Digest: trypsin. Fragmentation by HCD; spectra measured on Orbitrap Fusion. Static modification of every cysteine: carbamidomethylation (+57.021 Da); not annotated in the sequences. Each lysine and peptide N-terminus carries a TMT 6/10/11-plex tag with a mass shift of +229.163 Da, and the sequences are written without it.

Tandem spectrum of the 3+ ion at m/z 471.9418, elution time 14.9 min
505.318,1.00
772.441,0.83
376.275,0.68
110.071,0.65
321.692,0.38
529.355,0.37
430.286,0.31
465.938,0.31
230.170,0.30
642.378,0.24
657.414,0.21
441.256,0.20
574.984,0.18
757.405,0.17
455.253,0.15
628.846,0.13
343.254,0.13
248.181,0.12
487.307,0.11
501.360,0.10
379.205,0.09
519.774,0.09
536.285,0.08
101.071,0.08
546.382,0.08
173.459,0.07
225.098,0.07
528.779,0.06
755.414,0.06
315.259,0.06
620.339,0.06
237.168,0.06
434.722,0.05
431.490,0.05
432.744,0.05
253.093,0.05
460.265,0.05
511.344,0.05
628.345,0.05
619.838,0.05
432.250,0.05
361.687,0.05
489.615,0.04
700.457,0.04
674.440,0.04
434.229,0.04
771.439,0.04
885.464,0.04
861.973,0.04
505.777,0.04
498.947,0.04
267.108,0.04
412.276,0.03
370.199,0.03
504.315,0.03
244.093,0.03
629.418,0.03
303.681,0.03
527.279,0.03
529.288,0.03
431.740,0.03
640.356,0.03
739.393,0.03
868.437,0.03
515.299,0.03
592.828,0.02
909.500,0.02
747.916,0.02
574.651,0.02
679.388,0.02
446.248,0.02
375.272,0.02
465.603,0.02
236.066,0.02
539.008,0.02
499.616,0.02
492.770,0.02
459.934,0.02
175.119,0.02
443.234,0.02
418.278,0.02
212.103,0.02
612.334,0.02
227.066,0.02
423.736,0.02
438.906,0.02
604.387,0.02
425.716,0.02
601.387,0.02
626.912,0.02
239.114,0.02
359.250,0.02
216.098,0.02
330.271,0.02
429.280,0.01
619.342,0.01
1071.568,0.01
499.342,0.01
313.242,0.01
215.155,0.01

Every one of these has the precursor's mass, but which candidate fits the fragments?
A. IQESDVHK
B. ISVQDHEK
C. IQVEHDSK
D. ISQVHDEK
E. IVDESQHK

B, sequence ISVQDHEK.

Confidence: 0.99
Peaks accounted for: 376.275 y1+ | 505.318 y2+ | 642.378 y3+ | 321.692 y3++ | 757.405 y4+ | 379.205 y4++ | 885.464 y5+ | 443.234 y5++ | 492.770 y6++ | 1071.568 y7+ | 536.285 y7++ | 343.254 b1+ | 430.286 b2+ | 529.355 b3+ | 657.414 b4+ | 772.441 b5+ | 909.500 b6+ | 455.253 b6++ | 519.774 b7++ | 359.250 y1-NH3+ | 487.307 y2-H2O+ | 739.393 y4-H2O+ | 370.199 y4-H2O++ | 868.437 y5-NH3+ | 434.229 y5-H2O++ | 434.722 y5-NH3++ | 527.279 y7-H2O++ | 412.276 b2-H2O+ | 511.344 b3-H2O+ | 755.414 b5-NH3+ | 446.248 b6-H2O++ | 315.259 a1+ | 501.360 a3+ | 629.418 a4+ | 465.938 precursor-H2O+++ | 216.098 int(QD-CO) | 225.098 int(DH-CO) | 239.114 int(HE-CO) | 244.093 int(QD) | 253.093 int(DH) | 267.108 int(HE) | 101.071 imm. Q | 110.071 imm. H | 230.170 whole tag